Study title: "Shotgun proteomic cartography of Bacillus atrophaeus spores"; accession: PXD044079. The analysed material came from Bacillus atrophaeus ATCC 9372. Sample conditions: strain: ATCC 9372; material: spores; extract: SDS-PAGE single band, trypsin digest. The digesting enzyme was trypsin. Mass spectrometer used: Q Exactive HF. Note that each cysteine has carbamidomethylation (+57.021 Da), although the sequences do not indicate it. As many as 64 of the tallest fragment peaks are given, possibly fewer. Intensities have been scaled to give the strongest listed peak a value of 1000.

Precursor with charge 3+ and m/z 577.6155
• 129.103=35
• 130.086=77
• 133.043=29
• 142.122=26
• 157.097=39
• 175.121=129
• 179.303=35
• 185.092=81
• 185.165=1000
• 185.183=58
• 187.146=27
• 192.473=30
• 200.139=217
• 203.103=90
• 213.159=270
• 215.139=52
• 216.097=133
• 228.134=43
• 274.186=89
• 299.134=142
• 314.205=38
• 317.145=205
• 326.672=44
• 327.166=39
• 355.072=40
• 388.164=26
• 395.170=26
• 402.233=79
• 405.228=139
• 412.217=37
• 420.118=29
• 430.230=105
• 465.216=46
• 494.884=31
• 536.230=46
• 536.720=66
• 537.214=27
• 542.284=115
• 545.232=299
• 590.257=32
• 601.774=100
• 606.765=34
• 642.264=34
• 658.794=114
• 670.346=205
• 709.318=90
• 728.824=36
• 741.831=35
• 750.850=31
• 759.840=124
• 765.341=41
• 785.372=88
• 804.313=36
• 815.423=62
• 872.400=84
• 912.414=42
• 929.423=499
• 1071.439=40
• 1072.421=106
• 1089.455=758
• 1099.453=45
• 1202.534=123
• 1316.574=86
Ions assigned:
175.12 y1
274.19 y2
405.23 y3
542.28 y4
670.35 y5
785.37 y6
872.40 y7
929.42 y8
465.22 y8 2+
1089.46 y9
545.23 y9 2+
1202.53 y10
601.77 y10 2+
1316.57 y11
658.79 y11 2+
709.32 y12 2+
759.84 y13 2+
213.16 b2
314.21 b3
327.17 y5-NH3 2+
1071.44 y9-H2O
1072.42 y9-NH3
536.23 y9-H2O 2+
536.72 y9-NH3 2+
185.17 a2
185.09 internal-TT-H2O
200.14 internal-NI-CO
203.10 internal-TT
215.14 internal-IT
216.10 internal-TN
228.13 internal-NI
299.13 internal-TTN-H2O
317.15 internal-TTN
388.16 internal-NIC
420.12 internal-CGSD
430.23 internal-ITTN
133.04 imm(C(cam))
Interpretation: VITTNICGSDQHMVR
Confidence in the match: 0.99
PTMs: only the fixed ones
Calculated mass: 1729.8240 Da
Bond coverage: 13 of 14
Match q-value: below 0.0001
From protein: Dehydrogenase (BATR1942_18190, A0ABM5M369)
Location: 50-64
Protein's organism: Bacillus atrophaeus
Measured neutral mass: 1729.825 Da
Order taken from the database: V1-I2